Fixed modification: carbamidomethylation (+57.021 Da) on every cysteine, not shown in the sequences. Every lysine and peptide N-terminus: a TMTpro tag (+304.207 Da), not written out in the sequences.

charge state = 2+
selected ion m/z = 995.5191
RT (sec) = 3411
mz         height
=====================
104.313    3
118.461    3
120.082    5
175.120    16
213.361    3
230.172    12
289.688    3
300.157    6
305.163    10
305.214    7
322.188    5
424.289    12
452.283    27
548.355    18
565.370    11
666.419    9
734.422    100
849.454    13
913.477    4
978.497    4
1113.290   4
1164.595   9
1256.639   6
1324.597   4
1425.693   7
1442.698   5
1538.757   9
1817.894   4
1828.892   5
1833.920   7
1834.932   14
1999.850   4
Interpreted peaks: 175.120 -> y1 +R; 322.188 -> y2 +F; 548.355 -> y4 +LI; 734.422 -> y6 +GE; 849.454 -> y7 +D; 978.497 -> y8 +E; 1164.595 -> y10 +SV; 1324.597 -> y11 +C; 1425.693 -> y12 +T; 1538.757 -> y13 +L; 452.283 -> b1 +F; 565.370 -> b2 +L; 666.419 -> b3 +T; 913.477 -> b5 +CS; 1256.639 -> b8 +VED; 1442.698 -> b10 +GE; 305.163 -> y2-NH3; 424.289 -> a1; 300.157 -> GEL internal; 120.082 -> F immonium; 305.214 -> tag ion
Hits:
1) FLTCSVEDGELIFR | firm
Elemental formula: C83[13C]7H141N19[15N]2O27S; Monoisotopic mass: 1989.0202 Da; Explained intensity: 82%; Bond coverage: 11 of 13; Protein: Phytanoyl-CoA hydroxylase-interacting protein (Phyhip, Q8K0S0); Residues: 264-277; Protein's organism: Mus musculus; Neutral mass: 1989.024 Da

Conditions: Organism of origin: Mus musculus. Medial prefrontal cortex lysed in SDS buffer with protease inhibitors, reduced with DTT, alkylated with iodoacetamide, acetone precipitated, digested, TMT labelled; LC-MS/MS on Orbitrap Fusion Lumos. Recorded for this sample: material: medial prefrontal cortex. The digest was prepared with trypsin. Measured on Orbitrap Fusion Lumos.